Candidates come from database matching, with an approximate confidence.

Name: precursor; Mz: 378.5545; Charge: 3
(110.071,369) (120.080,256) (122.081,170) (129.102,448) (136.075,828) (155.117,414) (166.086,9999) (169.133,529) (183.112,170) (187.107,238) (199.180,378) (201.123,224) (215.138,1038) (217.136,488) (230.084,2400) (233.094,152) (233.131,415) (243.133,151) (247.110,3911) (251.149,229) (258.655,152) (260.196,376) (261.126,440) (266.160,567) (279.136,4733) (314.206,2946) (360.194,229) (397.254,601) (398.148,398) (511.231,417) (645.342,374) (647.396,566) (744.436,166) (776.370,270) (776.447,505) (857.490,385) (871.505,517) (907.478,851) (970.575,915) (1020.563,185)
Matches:
  ILMEHIHKL: 90%
  LLLMFRPPF: 5%
Mods: none
Molecular formula: C52H88N14O12S
Calculated mass: 1132.6427 Da
Intensity explained: 9%
Cleavages seen: 5 of 8
Order taken from the database: M3-E4, H5-I6, K8-L9
Fragment assignments under the best match:
- 260.20: y(2)+
- 397.25: y(3)+
- 647.40: y(5)+
- 907.48: y(7)+
- 1020.56: y(8)+
- 360.19: b(6)-H2O++
- 199.18: a(2)+
- 110.07: imm(H)

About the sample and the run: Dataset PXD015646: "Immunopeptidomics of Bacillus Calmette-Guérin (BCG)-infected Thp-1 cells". Conditions of this sample: organism: Homo sapiens infected with Mycobacterium bovis BCG; strain: THP-1; material: macrophage-like cells (PMA-differentiated); treatment: infection with BCG-GFP; extract: HLA class I-bound peptides (W6/32 immunoprecipitation); fraction: pooled odd HPLC fractions. Enzyme: none (no digestion step). These spectra were measured on Orbitrap Fusion Lumos.